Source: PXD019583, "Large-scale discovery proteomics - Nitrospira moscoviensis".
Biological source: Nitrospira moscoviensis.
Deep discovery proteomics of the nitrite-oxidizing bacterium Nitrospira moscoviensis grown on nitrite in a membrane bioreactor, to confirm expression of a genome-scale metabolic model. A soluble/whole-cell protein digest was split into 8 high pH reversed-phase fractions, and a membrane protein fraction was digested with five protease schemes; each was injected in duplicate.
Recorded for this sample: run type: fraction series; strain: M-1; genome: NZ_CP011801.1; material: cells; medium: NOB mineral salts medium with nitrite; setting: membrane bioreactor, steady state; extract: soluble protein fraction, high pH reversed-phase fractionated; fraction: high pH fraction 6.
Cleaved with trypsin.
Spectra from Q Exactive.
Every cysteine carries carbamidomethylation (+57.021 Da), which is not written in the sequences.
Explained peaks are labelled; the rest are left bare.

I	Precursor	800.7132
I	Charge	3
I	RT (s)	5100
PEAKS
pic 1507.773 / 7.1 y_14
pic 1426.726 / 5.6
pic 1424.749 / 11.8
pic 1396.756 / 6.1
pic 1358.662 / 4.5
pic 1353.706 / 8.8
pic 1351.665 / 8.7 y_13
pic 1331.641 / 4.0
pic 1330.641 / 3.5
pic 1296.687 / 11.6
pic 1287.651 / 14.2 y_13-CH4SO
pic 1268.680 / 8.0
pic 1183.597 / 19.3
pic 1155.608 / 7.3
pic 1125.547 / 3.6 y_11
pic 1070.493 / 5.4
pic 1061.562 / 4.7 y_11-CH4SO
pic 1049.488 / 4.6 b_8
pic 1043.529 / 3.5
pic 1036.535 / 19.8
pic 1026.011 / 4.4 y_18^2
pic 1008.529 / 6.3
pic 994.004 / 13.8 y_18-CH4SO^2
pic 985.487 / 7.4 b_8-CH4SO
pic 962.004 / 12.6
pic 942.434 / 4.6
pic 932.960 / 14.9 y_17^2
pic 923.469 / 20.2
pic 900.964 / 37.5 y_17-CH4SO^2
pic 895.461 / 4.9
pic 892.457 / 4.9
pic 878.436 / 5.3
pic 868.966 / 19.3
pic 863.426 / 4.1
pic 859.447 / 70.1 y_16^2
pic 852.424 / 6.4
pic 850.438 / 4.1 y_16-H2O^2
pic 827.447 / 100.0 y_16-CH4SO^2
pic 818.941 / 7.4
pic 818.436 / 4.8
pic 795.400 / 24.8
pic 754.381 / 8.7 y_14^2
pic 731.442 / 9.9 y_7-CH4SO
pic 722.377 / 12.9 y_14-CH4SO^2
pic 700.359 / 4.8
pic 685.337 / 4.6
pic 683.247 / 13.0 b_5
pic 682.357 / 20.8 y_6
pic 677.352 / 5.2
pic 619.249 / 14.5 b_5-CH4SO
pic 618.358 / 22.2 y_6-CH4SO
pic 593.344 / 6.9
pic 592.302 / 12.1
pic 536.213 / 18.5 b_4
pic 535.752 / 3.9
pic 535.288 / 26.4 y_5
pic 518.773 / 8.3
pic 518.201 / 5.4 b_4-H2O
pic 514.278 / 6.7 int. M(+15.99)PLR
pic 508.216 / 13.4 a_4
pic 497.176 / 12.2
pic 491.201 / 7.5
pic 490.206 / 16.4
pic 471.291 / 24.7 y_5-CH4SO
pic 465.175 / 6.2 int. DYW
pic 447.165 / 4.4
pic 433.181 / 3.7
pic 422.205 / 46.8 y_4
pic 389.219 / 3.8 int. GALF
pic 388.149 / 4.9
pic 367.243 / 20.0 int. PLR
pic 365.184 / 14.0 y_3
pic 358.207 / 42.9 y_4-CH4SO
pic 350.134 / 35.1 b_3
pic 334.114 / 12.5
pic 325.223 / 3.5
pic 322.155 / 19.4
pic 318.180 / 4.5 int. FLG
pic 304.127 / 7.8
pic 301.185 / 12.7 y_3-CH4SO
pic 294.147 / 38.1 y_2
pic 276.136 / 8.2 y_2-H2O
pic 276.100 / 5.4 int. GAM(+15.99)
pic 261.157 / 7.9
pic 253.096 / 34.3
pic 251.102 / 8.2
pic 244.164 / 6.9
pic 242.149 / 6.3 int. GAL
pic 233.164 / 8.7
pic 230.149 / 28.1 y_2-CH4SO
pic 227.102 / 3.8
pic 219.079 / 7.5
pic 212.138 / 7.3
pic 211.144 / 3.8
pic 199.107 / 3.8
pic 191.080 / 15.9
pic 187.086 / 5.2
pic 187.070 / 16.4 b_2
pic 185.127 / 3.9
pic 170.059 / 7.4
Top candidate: ADYWM(+15.99)PLRPESDGALFLGAM(+15.99)K (confident)
Modified residues: oxidation on M5 and oxidation on M20
Elemental formula: C108H162N26O32S2
Mass error: -4.7 ppm
Explained intensity: 61%
Protein match: Putative Nitrite oxidoreductase, alpha subunit (NITMOv2_4538, A0A0K2GJY5)
Residues: 345-365
Neutral mass: 2399.118 Da